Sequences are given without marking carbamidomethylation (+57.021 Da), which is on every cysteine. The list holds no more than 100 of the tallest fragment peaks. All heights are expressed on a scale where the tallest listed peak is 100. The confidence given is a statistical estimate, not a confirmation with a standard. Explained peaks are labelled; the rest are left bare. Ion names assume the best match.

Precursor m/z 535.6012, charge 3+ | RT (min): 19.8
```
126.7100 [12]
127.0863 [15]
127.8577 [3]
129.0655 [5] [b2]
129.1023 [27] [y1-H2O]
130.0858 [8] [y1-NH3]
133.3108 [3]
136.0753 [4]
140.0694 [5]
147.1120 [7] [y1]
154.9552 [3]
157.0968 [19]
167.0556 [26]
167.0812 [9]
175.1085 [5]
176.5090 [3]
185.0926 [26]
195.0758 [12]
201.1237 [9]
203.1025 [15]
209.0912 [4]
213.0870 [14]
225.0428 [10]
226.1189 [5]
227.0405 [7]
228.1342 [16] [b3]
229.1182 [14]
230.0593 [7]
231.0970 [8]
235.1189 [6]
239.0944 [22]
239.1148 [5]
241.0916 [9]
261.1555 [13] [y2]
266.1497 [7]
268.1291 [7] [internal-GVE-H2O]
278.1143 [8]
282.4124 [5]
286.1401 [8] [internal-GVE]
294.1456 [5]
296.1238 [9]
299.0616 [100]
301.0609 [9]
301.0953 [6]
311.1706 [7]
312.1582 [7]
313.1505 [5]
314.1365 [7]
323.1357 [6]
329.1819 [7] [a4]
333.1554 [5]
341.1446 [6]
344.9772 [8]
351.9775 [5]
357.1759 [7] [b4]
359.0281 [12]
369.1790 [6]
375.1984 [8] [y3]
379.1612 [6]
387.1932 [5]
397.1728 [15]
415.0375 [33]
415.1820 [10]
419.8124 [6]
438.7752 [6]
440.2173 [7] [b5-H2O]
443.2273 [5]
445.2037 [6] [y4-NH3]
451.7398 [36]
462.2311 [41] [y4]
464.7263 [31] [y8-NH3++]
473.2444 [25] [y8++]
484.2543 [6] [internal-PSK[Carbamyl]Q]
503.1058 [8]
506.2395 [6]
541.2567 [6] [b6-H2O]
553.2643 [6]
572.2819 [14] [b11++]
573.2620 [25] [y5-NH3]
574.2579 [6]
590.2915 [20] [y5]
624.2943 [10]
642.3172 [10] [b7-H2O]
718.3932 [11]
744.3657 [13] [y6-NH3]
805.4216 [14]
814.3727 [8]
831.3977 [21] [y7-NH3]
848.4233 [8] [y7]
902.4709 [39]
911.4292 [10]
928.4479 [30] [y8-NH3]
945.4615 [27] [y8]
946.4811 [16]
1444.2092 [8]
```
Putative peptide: AGVETTTPSK[Carbamyl]QSNNK (fairly confident, 90%)
Modified residues: carbamylation on K10
Calculated mass: 1603.7802 Da
Mass error: +1.0 ppm
Backbone bonds with an ion: 10 of 14
Observed mass: 1603.782 Da
Order not fixed by the main ion series: A1-G2, S9-K10

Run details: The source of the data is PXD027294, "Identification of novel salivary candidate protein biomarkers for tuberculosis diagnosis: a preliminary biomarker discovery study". Sample from Homo sapiens. Protease: trypsin. Fragmentation: HCD; instrument: Q Exactive.